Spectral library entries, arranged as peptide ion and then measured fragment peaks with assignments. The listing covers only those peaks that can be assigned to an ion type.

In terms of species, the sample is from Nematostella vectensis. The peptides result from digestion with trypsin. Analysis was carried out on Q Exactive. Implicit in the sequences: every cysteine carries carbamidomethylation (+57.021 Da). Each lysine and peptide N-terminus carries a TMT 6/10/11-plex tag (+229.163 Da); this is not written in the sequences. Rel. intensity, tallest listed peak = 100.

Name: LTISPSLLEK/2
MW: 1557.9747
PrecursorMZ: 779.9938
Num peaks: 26
185.091 3 internal SP
230.169 100 tag ion
315.258 22 a1+
343.252 39 b1+
376.274 42 y1+
416.306 3 a2+
426.291 3 b2-H2O+
444.300 27 b2+
505.315 14 y2+
529.390 6 a3+
539.375 3 b3-H2O+
557.384 17 b3+
616.422 3 a4+
618.399 12 y3+
626.405 2 b4-H2O+
644.413 23 b4+
731.486 4 y4+
770.985 7 p-H2O++
818.522 3 y5+
828.500 6 b6+
915.567 35 y6+
941.584 6 b7+
1002.599 25 y7+
1054.664 6 b8+
1115.684 8 y8+
1216.738 18 y9+
Confidence in the match: firm, 99%

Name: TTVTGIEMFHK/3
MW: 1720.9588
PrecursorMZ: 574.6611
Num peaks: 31
102.055 16 imm. E
104.053 25 imm. M
110.071 40 imm. H
120.081 34 imm. F
143.117 4 internal GI-CO
171.112 3 internal GI
230.169 38 tag ion
233.094 2 internal EM-CO
243.133 2 internal IE
261.089 2 internal EM
359.247 2 y1-NH3+
376.274 60 y1+
432.264 12 b2+
495.322 4 y2-H2O+
503.337 5 a3+
513.333 100 y2+
531.332 13 b3+
614.367 10 b4-H2O+
632.379 12 b4+
660.400 31 y3+
671.389 14 b5-H2O+
689.400 56 b5+
774.489 8 a6+
791.440 13 y4+
802.483 23 b6+
902.471 5 y5-H2O+
920.482 7 y5+
931.526 35 b7+
1062.566 9 b8+
1191.633 2 y8+
1209.630 2 b9+
Confidence in the match: firm, 99%

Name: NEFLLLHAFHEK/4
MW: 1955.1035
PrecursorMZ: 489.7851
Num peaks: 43
102.055 9 imm. E
110.071 88 imm. H
120.081 100 imm. F
181.108 10 internal HA-CO
199.180 6 internal LL-CO
209.103 29 internal HA
223.155 4 internal LH-CO
227.175 3 internal LL
230.169 26 tag ion
233.164 9 internal FL-CO
244.157 2 y2-H2O++
251.149 18 internal LH
261.159 3 internal FL
267.108 3 internal HE
285.133 3 internal FH
316.217 2 a1+
344.212 17 b1+
356.170 8 internal HAF
364.234 9 internal LLH
376.275 34 y1+
435.270 3 internal LLHA
445.259 13 a2+
469.256 2 internal LHAF
473.255 83 b2+
487.306 3 y2-H2O+
505.317 38 y2+
584.338 3 b8++
592.327 10 a3+
620.322 61 b3+
642.375 48 y3+
705.412 7 a4+
733.406 34 b4+
789.443 33 y4+
846.490 13 b5+
860.480 30 y5+
959.570 7 b6+
979.530 3 y6-H2O+
997.539 48 y6+
1096.634 4 b7+
1110.622 17 y7+
1223.706 9 y8+
1296.717 3 b9-H2O+
1336.786 3 y9+
Confidence in the match: firm, 99%